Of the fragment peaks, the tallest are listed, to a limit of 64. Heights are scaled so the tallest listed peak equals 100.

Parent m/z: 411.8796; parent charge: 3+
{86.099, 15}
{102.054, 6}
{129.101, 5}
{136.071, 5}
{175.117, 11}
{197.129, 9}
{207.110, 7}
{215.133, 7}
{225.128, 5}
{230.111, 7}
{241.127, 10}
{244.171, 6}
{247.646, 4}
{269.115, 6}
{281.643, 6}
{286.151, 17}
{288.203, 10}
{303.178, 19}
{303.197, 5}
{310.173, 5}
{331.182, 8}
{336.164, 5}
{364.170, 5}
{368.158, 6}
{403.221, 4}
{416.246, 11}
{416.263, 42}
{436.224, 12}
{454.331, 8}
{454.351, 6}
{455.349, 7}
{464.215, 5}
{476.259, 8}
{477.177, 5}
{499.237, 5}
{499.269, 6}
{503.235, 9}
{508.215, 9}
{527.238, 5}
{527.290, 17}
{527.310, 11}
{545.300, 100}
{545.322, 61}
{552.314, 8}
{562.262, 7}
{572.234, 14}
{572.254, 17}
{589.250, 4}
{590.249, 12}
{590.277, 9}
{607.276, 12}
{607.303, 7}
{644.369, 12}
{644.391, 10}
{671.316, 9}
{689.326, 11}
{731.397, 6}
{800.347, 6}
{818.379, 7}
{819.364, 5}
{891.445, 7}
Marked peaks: [(175.117, "y1"), (303.178, "y2"), (416.263, "y3"), (545.300, "y4"), (644.369, "y5"), (731.397, "y6"), (891.445, "y7"), (503.235, "b4"), (590.249, "b5"), (689.326, "b6"), (818.379, "b7"), (286.151, "y2-NH3"), (527.290, "y4-H2O"), (197.129, "b2-H2O"), (572.254, "b5-H2O"), (671.316, "b6-H2O"), (800.347, "b7-H2O"), (562.262, "a5"), (230.111, "internal TQ"), (477.177, "internal TQC(+57.02)S"), (86.099, "imm. L/I"), (102.054, "imm. E")]
Leading candidate: ITQC(+57.02)SVEIQR, 0.99
Theoretical neutral mass: 1232.6183 Da
Explained intensity: 52%
Bond coverage: 7 of 9
Species: Homo sapiens
Neutral mass: 1232.617 Da
Order taken from the database: I1-Q3

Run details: Organism of origin: Homo sapiens. Deep one-shot shotgun proteome profiling of an adult human dermal fibroblast cell line using a two-meter monolithic silica C18 capillary column without prefractionation. Triplicate measurements were merged to build a customised protein database for a project on iPS cells. The digesting enzyme was trypsin. Mass spectrometer used: TripleTOF 5600.